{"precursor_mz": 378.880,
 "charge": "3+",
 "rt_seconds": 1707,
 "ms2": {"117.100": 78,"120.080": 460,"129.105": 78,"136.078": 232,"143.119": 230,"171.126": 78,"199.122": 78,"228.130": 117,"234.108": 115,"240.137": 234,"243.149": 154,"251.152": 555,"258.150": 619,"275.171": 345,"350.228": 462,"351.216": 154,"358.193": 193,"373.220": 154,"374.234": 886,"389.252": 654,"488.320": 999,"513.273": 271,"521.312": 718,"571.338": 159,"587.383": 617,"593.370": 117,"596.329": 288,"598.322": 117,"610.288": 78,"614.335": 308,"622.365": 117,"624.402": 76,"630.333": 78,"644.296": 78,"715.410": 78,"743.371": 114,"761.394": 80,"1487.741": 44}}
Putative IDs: {"IHVYTFVQK": "99%"}
Calculated monoisotopic mass: 1133.6233 Da
Backbone bonds with an ion: 5 of 8
Fragment ions: 120.080 = imm F, 136.078 = imm Y, 251.152 = b2, 258.150 = y2-NH3, 275.171 = y2, 374.234 = y3, 513.273 = b4, 521.312 = y4, 596.329 = b5-H2O, 614.335 = b5, 622.365 = y5, 761.394 = b6

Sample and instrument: Digestion protease: trypsin.